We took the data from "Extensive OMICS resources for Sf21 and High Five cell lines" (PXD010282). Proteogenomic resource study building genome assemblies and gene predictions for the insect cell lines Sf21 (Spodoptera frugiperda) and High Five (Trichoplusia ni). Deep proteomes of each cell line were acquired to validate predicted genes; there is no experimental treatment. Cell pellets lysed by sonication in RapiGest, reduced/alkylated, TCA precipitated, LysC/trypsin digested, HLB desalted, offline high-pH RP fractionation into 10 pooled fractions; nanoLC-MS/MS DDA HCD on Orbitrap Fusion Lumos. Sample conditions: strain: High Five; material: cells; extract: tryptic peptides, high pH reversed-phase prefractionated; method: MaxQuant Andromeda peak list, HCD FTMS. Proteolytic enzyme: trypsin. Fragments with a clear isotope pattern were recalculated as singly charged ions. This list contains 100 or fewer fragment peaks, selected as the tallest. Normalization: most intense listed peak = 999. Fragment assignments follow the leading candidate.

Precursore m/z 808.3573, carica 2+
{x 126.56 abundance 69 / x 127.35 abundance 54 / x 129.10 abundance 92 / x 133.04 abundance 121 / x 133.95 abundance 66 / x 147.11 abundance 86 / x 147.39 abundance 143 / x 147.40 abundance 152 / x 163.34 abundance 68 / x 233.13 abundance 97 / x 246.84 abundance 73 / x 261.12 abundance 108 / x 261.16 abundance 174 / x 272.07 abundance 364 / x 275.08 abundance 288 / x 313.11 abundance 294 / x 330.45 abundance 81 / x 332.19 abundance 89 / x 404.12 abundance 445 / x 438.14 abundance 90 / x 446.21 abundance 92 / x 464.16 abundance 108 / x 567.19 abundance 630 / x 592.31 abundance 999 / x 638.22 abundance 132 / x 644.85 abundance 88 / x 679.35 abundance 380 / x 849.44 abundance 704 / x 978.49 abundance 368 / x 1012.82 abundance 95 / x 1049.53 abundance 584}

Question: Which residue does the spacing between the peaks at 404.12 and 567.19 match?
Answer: Gap of 163.07 observed, consistent with residue mass 163.06 for tyrosine (Y).

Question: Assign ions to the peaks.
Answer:
y1	147.11
y2	261.16
y3	332.19
y5	592.31
y6	679.35
y8	849.44
y9	978.49
y10	1049.53
b3	404.12
b4	567.19
b5	638.22
y1-H2O	129.10
b2-H2O	272.07
internal PY	261.12
internal C(cam)N	275.08
internal C(cam)NY	438.14
internal PYAN	446.21
Imm-C(cam)	133.04

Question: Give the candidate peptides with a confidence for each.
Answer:
  (ac)-SC(cam)NYAEGLSPYANK, 0.99

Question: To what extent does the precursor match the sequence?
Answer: The calculated value is m/z 808.3565, and the resulting error is +1.0 ppm.